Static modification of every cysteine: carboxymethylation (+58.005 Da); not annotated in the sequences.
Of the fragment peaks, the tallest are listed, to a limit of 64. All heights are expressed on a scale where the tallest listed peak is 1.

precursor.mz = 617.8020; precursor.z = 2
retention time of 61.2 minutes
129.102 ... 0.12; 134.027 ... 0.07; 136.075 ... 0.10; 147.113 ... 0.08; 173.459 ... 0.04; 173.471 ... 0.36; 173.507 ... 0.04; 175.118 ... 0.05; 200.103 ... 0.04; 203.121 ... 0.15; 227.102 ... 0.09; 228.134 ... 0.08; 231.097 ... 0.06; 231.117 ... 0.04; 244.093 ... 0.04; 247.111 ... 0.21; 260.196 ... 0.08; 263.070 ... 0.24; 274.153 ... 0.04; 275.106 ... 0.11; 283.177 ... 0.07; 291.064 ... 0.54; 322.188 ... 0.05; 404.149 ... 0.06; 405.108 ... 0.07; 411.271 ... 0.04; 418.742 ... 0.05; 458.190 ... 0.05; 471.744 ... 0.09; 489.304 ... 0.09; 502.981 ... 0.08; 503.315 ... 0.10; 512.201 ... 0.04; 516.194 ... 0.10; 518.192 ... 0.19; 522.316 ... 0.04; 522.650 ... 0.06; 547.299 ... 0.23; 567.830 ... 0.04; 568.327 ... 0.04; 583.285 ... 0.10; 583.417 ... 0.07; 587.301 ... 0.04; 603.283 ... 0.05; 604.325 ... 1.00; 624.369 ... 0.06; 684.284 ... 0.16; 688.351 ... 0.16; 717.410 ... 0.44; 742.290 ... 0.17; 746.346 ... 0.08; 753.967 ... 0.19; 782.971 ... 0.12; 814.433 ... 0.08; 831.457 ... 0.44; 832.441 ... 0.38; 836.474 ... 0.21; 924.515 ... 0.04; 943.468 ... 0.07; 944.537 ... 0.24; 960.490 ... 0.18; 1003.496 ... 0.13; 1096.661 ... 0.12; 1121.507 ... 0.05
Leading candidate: CEININ(+0.98)GATLK (confidence 0.98)
PTMs: deamidation on N6
Theoretical neutral mass: 1233.5911 Da
Precursor error: -1.3 ppm
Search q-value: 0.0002
Measured neutral mass: 1233.589 Da
Residues whose order the peaks leave open: C1-E2, G7-T9
Annotation:
129.102	y1-H2O
134.027	a1
147.113	y1
228.134	internal IN
244.093	internal N(+0.98)GA
260.196	y2
263.070	a2
291.064	b2
404.149	b3
489.304	y5
518.192	b4
587.301	y6-NH3
604.325	y6
717.410	y7
814.433	y8-NH3
831.457	y8
944.537	y9

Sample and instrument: Taxonomy: Sus scrofa. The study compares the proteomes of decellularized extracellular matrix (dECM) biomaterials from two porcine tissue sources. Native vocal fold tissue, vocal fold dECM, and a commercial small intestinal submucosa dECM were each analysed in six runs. Recorded for this sample: material: vocal fold; treatment: native (not decellularized). Digestion protease: trypsin. Recorded on Orbitrap Fusion.